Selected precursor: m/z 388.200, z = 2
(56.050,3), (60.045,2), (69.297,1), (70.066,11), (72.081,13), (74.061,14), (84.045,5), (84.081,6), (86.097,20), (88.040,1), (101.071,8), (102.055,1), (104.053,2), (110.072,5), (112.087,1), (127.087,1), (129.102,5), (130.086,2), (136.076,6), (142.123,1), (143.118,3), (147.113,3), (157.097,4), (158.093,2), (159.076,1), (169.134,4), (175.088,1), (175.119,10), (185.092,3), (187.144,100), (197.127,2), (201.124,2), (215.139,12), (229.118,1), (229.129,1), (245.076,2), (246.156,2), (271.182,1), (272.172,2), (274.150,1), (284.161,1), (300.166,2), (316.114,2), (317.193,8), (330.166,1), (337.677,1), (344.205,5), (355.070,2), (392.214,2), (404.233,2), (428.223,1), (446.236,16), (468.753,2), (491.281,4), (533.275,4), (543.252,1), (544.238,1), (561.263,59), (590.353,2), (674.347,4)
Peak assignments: {"a1": 74.06, "E-H2O immonium": 84.05, "L/I immonium": 86.10, "D immonium": 88.04, "E immonium": 102.06, "R-NH3 immonium": 112.09, "y1-NH3": 158.09, "y1": 175.12, "a2": 187.14, "b2-H2O": 197.13, "LD-CO internal": 201.12, "b2": 215.14, "LD internal": 229.12, "y2-NH3": 229.13, "DE internal": 245.08, "y2": 246.16, "y3-NH3": 300.17, "DEA internal": 316.11, "y3": 317.19, "b3": 330.17, "y6^2": 337.68, "y4-H2O": 428.22, "y4": 446.24, "y5-H2O": 543.25, "y5-NH3": 544.24, "y5": 561.26, "y6": 674.35}
Possible identities:
1. TLDEAAR - 0.99
Modifications: none
Molecular formula: C31H54N10O13
Cleavages seen: 6 of 6
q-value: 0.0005

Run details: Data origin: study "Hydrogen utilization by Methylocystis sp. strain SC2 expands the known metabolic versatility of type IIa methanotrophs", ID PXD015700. The specimen is from Methylocystis hydrogenophila. Recorded for this sample: strain: SC2; material: cells. Proteins were cut into peptides with trypsin. Data were collected on Q Exactive.